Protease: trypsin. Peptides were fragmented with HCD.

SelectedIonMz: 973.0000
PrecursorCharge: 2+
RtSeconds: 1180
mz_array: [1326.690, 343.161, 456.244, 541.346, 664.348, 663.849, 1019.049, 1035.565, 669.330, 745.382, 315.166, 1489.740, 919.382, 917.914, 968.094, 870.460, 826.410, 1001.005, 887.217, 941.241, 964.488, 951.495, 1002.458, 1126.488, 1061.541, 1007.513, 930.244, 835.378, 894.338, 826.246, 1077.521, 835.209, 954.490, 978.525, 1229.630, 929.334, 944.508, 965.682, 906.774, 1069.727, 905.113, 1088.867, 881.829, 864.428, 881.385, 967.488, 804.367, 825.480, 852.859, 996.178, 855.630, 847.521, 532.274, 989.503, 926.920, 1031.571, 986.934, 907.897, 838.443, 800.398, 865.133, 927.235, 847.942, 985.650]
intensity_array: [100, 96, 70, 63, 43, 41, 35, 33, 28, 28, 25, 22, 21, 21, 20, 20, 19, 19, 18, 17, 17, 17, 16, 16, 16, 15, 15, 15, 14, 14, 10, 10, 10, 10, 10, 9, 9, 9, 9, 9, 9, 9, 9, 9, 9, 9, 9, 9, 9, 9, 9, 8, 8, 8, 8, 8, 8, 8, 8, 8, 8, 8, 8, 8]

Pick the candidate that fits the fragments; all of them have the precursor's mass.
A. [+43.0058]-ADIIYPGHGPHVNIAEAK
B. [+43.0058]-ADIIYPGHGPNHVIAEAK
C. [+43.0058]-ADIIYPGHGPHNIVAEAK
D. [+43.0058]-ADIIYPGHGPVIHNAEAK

It is D, [+43.0058]-ADIIYPGHGPVIHNAEAK.

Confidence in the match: almost certain
Fragment ions: y13 at 1326.690; b3 at 343.161; b4 at 456.244; y13^2 13C at 664.348; y13^2 at 663.849; y10 at 1035.565; y6 at 669.330; y14^2 at 745.382; a3 at 315.166; y14 at 1489.740; prec-17^2 at 964.488; y9 at 978.525; y12 at 1229.630; b16^2 at 864.428; y5 at 532.274